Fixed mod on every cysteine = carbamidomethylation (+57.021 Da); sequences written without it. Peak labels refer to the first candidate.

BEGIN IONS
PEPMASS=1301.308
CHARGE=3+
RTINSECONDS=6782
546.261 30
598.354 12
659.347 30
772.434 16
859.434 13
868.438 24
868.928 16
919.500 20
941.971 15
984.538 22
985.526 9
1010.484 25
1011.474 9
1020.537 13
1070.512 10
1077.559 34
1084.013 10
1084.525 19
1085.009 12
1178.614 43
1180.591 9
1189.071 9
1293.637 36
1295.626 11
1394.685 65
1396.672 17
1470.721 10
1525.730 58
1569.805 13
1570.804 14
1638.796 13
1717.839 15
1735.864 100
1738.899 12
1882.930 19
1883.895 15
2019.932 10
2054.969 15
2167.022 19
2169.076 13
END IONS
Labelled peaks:
y5	546.261
y6 +I	659.347
y7 +I	772.434
y8 +F	919.500
y9 +T	1020.537
y10 +G	1077.559
y11 +T	1178.614
y12 +D	1293.637
y13 +T	1394.685
y14 +M	1525.730
y15 +I	1638.796
y16 +P	1735.864
y16 2+	868.438
y17 +F	1882.930
y17 2+	941.971
y19 +GD	2054.969
b5	598.354
b9	984.538
b13	1470.721
b14 +V	1569.805
b18	2019.932
b18 2+	1010.484
b19 +F	2167.022
b19 2+	1084.013
b21 2+ +PI	1189.071
y16-H2O	1717.839
y16-H2O 2+	859.434
y20-H2O 2+	1084.525
y20-NH3 2+	1085.009
b21-NH3 2+	1180.591
p-NH3 3+	1295.626
b14 M+1	1570.804
Candidate sequences: {"LINKETGEVKDQDVFMGDFPIMTDTGTFIINGAER": "99%"}
PTMs: none; Chemical formula: C171H269N43O57S2; Monoisotopic mass: 3900.8914 Da; Intensity explained: 88%; Cleavages seen: 18 of 34; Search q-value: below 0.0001; Taxon: Bacillus atrophaeus; Residues the ladder does not order: L1-E5, T6-V9, K10-D13, F15-M16, G17-D18, N31-R35

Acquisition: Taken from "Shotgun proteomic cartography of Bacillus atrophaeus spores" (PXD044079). The biological source of the sample is Bacillus atrophaeus ATCC 9372. Spore proteins briefly migrated on SDS-PAGE, excised as a single band, trypsin digested, and analysed by LC-MS/MS on a Q Exactive HF. Sample details: strain: ATCC 9372; material: spores; extract: SDS-PAGE single band, trypsin digest. The sample was digested using trypsin. Acquisition instrument: Q Exactive HF.